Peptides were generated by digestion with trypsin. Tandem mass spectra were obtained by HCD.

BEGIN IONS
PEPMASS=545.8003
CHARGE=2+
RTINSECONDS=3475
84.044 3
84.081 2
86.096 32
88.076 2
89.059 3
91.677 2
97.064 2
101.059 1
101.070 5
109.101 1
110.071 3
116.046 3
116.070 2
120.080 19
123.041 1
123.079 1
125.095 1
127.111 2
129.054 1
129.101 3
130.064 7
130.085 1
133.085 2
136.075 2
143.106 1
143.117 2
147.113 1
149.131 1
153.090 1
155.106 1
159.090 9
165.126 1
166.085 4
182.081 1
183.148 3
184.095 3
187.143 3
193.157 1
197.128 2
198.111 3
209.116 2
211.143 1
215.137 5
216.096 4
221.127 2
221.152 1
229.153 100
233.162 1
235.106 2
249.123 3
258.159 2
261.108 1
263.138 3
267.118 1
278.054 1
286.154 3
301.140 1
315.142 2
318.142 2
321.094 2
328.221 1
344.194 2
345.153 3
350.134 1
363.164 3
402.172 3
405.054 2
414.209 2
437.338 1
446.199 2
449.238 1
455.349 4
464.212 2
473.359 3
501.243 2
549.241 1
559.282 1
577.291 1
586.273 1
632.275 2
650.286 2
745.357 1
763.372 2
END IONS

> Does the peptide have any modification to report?
Negative.

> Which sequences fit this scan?
ITFSQWVPL (very strong, 98%)

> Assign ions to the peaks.
84.04 is imm. Q-NH3, 86.10 is imm. L/I, 101.07 is imm. Q, 120.08 is imm. F, 159.09 is imm. W, 187.14 is a2, 197.13 is b2-H2O, 211.14 is y2-H2O, 215.14 is b2, 216.10 is SQ internal, 221.13 is TF-CO internal, 229.15 is y2, 235.11 is FS internal, 249.12 is TF internal, 258.16 is WV-CO internal, 286.15 is WV internal, 315.14 is QW internal, 328.22 is y3, 344.19 is b3-H2O, 345.15 is FSQ-H2O internal, 363.16 is FSQ internal, 402.17 is SQW internal, 414.21 is QWV internal, 449.24 is b4, 464.21 is TFSQ internal, 501.24 is SQWV internal, 549.24 is FSQW internal, 559.28 is b5-H2O, 577.29 is b5, 745.36 is b6-H2O, 763.37 is b6

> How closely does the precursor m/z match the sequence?
Error +0.2 ppm vs. calculated m/z 545.8002.

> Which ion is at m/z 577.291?
At m/z 577.291: b5, corresponding to the first 5 residues (ITFSQ), charge 1+.

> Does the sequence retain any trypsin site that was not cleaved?
Count: 0.

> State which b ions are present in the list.
b2, b4, b5 and b6.